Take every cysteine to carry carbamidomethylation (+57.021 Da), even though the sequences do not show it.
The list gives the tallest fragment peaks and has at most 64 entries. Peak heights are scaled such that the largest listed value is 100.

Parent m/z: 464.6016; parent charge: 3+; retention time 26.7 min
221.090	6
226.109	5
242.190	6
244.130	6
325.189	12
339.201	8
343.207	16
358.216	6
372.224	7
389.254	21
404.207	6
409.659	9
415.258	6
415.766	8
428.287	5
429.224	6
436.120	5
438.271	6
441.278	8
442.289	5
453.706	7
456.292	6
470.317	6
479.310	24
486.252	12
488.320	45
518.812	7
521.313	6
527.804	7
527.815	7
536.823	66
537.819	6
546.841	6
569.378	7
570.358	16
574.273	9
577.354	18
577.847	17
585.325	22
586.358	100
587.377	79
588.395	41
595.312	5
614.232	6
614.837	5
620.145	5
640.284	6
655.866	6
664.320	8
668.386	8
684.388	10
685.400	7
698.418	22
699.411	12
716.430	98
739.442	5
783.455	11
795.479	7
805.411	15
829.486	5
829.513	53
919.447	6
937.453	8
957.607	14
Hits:
- GYVDKLEVVNKK | 0.99
PTMs: none; Molecular formula: C63H106N16O19; Precursor mass error: +0.7 ppm; Intensity explained: 65%; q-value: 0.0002; Neutral mass: 1390.783 Da
Assignments: 389.254 -> y3; 488.320 -> y4; 587.377 -> y5; 716.430 -> y6; 829.513 -> y7; 415.258 -> y7(2+); 957.607 -> y8; 479.310 -> y8(2+); 536.823 -> y9(2+); 358.216 -> y9(3+); 586.358 -> y10(2+); 221.090 -> b2; 805.411 -> b7; 372.224 -> y3-NH3; 570.358 -> y5-NH3; 698.418 -> y6-H2O; 699.411 -> y6-NH3; 527.815 -> y9-H2O(2+); 577.354 -> y10-H2O(2+); 577.847 -> y10-NH3(2+); 614.837 -> b11-NH3(2+); 244.130 -> internal DK

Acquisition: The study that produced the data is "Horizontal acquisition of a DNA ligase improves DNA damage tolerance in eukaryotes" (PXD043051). Species sampled: Adineta vaga. Sample conditions: material: whole animal soluble protein extract. The protease here was trypsin. Measurements were performed with timsTOF Pro as the instrument.